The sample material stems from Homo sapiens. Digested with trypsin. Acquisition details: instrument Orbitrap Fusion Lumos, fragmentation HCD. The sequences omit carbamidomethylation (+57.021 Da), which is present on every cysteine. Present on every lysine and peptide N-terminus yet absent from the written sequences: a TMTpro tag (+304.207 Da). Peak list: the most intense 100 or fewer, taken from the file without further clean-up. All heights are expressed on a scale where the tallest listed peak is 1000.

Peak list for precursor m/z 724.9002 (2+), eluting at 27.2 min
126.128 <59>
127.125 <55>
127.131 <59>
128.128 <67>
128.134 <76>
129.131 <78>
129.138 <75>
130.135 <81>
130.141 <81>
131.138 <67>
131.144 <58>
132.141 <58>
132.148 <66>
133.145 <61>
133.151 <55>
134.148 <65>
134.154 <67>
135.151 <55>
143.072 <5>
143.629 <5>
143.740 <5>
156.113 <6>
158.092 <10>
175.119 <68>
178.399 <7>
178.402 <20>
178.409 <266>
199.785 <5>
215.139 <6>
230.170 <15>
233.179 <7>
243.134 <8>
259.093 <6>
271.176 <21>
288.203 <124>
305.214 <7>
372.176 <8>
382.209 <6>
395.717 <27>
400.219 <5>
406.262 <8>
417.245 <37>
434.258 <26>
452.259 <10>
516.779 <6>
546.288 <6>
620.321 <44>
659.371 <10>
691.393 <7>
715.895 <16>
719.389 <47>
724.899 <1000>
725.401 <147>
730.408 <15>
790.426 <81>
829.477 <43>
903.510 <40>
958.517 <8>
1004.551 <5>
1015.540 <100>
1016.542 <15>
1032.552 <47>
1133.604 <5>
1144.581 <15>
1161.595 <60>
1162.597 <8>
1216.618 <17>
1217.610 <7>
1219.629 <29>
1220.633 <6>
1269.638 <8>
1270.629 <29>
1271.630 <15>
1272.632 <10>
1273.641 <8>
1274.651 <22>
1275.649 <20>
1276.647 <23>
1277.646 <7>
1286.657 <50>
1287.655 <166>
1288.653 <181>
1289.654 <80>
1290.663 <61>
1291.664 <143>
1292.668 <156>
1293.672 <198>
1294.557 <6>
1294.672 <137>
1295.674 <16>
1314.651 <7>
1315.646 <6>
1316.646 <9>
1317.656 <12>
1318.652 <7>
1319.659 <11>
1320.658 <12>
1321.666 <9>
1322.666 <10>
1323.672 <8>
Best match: EGEVALEELR
Confidence: 99%
Close rivals: none in contention
PTMs: only the fixed ones
Formula: C56[13C]7H106N14[15N]2O22
Monoisotopic mass: 1447.7843 Da
Error: +1.1 ppm
Intensity explained: 63%
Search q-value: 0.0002
From protein: Tuftelin (TUFT1, Q9NNX1)
Residues: 252-261
Taxon: Homo sapiens
Observed mass: 1447.786 Da
Peak annotations: y1 175.12, y2 288.20, y3 417.25, y4 546.29, y5 659.37, y6 730.41, y7 829.48, y8 958.52, y9 1015.54, b1 434.26, b3 620.32, b4 719.39, b5 790.43, b6 903.51, b7 1032.55, b8 1161.60, y1-NH3 158.09, y2-NH3 271.18, y3-NH3 400.22, a1 406.26, a4 691.39, a7 1004.55, a8 1133.60, prec-H2O²⁺ 715.90, prec²⁺ 724.90, int LEE 372.18, tag ion 305.21, tag reporter 126.13, tag reporter 127.13, tag reporter 127.13, tag reporter 128.13, tag reporter 128.13, tag reporter 129.13, tag reporter 129.14, tag reporter 130.14, tag reporter 130.14, tag reporter 131.14, tag reporter 131.14, tag reporter 132.14, tag reporter 132.15, tag reporter 133.15, tag reporter 133.15, tag reporter 134.15, tag reporter 134.15, tag reporter 135.15, prec²⁺ iso1 725.40, y9 iso1 1016.54, b8 iso1 1162.60